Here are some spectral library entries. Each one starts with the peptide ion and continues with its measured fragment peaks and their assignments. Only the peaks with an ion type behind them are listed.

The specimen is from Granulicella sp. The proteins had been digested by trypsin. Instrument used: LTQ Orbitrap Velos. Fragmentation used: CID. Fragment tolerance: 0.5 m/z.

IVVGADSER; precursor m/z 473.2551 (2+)
185.13 <0.15> <a2>
213.10 <0.22> <b2>
312.33 <0.07> <b3>
367.30 <0.20> <y7^2>
391.41 <0.02> <y3>
440.35 <0.04> <b5>
464.55 <0.09> <parent-18^2>
506.28 <0.05> <y4>
577.22 <0.07> <y5>
634.36 <0.31> <y6>
635.35 <0.07> <y6+i>
733.39 <1.00> <y7>
734.37 <0.30> <y7+i>
Confidence: 99%

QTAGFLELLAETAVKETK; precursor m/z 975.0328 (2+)
359.14 <0.13> <y3-18>
488.17 <0.39> <b5-17>
489.25 <0.12> <b5-17+i>
505.31 <0.35> <y4 or b5>
600.35 <0.13> <b6-18>
601.30 <0.30> <b6-17>
604.34 <0.25> <y5>
675.43 <0.21> <y6>
723.09 <0.24> <y13^2>
729.45 <0.33> <b7-18>
730.33 <0.53> <b7-17>
731.31 <0.15> <b7-17+i>
776.45 <0.60> <y7>
777.43 <0.26> <y7+i>
825.11 <0.30> <y15^2>
842.53 <0.30> <b8-18>
843.49 <0.41> <b8-17>
844.44 <0.23> <b8-17+i>
860.63 <0.59> <y16^2>
902.18 <0.28> <b17^2 or y17-18^2>
905.47 <0.62> <y8>
906.49 <0.24> <y8+i>
911.29 <0.30> <y17^2>
955.59 <0.22> <b9-18>
965.80 <0.52> <parent-18^2>
1027.63 <0.18> <b10-17>
1089.59 <1.00> <y10>
1090.61 <0.56> <y10+i>
1202.63 <0.79> <y11>
1203.71 <0.47> <y11+i>
1331.73 <0.54> <y12>
1332.74 <0.40> <y12+i>
1426.88 <0.13> <y13-18 or b14-18>
1427.71 <0.13> <b14-17>
1444.87 <0.40> <y13>
1445.86 <0.28> <y13+i>
1684.91 <0.21> <b16-17>
1685.91 <0.15> <b16-17+i>
Confidence: 99%

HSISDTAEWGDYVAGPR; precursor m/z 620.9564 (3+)
329.22 <0.47> <y3>
400.28 <0.29> <y4>
499.46 <0.07> <y5>
510.95 <0.37> <y9^2>
543.03 <0.19> <b10^2>
575.33 <0.18> <y10^2>
682.12 <0.36> <b12^2>
712.38 <0.10> <b7>
722.34 <0.09> <b13-18^2>
731.43 <1.00> <b13^2>
766.82 <0.94> <b14^2>
777.51 <0.18> <y7>
795.35 <0.13> <b15^2>
834.40 <0.45> <y8>
841.48 <0.66> <b8>
Confidence: 99%

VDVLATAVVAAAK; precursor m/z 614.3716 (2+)
289.27 <0.11> <y3>
314.30 <0.23> <b3>
409.26 <0.13> <b4-18>
427.35 <0.20> <b4>
558.45 <0.32> <y6>
559.44 <0.13> <y6+i>
581.46 <0.22> <b6-18>
599.50 <0.26> <b6>
605.18 <0.67> <parent-18^2>
629.51 <0.30> <y7>
630.44 <0.08> <y7+i>
670.49 <0.10> <b7>
730.58 <0.64> <y8>
731.50 <0.18> <y8+i>
769.50 <0.09> <b8>
783.57 <0.23> <y9-18>
801.56 <1.00> <y9>
802.69 <0.16> <y9+i>
914.57 <0.36> <y10>
1013.81 <0.09> <y11>
Confidence: 99%

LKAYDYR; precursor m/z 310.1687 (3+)
136.12 <0.04> <imm(Y)>
175.17 <0.04> <y1>
296.23 <0.26> <b5^2 or b3-17>
338.21 <0.37> <y2>
344.20 <0.07> <y5^2>
399.68 <0.13> <y6-17^2 or y6-18^2>
408.37 <1.00> <y6^2>
453.25 <0.16> <y3>
454.27 <0.04> <y3+i>
687.37 <0.03> <y5>
Confidence: 99%